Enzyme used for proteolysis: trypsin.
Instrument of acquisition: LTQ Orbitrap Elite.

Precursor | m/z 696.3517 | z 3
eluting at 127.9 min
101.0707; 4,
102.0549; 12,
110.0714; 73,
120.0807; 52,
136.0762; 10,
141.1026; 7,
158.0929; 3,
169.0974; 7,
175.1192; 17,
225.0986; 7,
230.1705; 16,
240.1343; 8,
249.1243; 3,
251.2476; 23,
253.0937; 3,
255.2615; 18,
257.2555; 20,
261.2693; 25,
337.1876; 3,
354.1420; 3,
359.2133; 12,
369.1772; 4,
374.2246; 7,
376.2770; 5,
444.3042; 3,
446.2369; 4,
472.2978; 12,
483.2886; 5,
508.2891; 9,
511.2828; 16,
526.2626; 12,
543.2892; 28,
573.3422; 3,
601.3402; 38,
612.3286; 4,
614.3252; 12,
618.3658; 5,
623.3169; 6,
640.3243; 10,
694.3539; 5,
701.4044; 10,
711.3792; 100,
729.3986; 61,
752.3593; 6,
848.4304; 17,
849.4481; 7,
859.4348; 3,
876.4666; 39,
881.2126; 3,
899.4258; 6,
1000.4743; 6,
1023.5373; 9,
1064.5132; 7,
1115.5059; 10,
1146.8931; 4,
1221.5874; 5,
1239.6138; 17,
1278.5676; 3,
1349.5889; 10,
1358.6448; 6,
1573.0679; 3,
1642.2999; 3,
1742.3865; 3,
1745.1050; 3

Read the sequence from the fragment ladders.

Converting the precursor at m/z 696.3517 (3+) to neutral mass gives 2086.033 Da.

With water plus a proton (19.018) as the starting point, the y ladder from the C-terminus reads:
y1 175.1192: +156.1014 = R
y? 446.2369: +271.1177 = tentatively D + R, order unknown
y? 543.2892: +97.0523 = P
y? 614.3252: +71.0360 = A
y? 711.3792: +97.0540 = P
y? 848.4304: +137.0512 = H
y? 1064.5132: +216.0828 = tentatively D + T, or E + S, order unknown
y? 1358.6448: +294.1316 = a mass that would fit F + F
Final y -> MH+: 728.40 = a stretch of undetermined residues

b series from the N-terminal end, starting value H+ (1.007):
b1 359.2133: +358.2060 = E with the terminal +229.16
b2 472.2978: +113.0845 = L/I
b3 601.3402: +129.0424 = E
b4 729.3986: +128.0584 = Q
b5 876.4666: +147.0680 = F
b6 1023.5373: +147.0707 = F
b8 1239.6138: +216.0765 = tentatively D + T, or E + S, order unknown

So far the sequence reads [+229.1629]-ELEQFF(216.0765 Da)HPAP(271.1177 Da)R, with masses in place of the unread parts. Leu and Ile weigh the same, so both are written L.

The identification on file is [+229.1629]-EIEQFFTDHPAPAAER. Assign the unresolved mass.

The gap of 216.0765 is TD, calculated 216.075.
The gap of 271.1177 is AAE, calculated 271.117.
Calculated mass 2086.032 Da; observed 2086.033 Da.

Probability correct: 0.99
Matched peaks:
175.1192 y1+
446.2369 y4+
543.2892 y5+
614.3252 y6+
711.3792 y7+
848.4304 y8+
1064.5132 y10+
1358.6448 y12+
359.2133 b1+
472.2978 b2+
601.3402 b3+
729.3986 b4+
876.4666 b5+
1023.5373 b6+
1239.6138 b8+
158.0929 y1-NH3+
526.2626 y5-NH3+
694.3539 y7-NH3+
859.4348 b5-NH3+
444.3042 a2+
573.3422 a3+
701.4044 a4+
141.1026 internal PA-CO
169.0974 internal PA
225.0986 internal DH-CO
240.1343 internal APA
249.1243 internal FT
253.0937 internal DH
337.1876 internal PAPA
354.1420 internal TDH
369.1772 internal PAAE
101.0707 imm(Q)
102.0549 imm(E)
110.0714 imm(H)
120.0807 imm(F)
230.1705 tag ion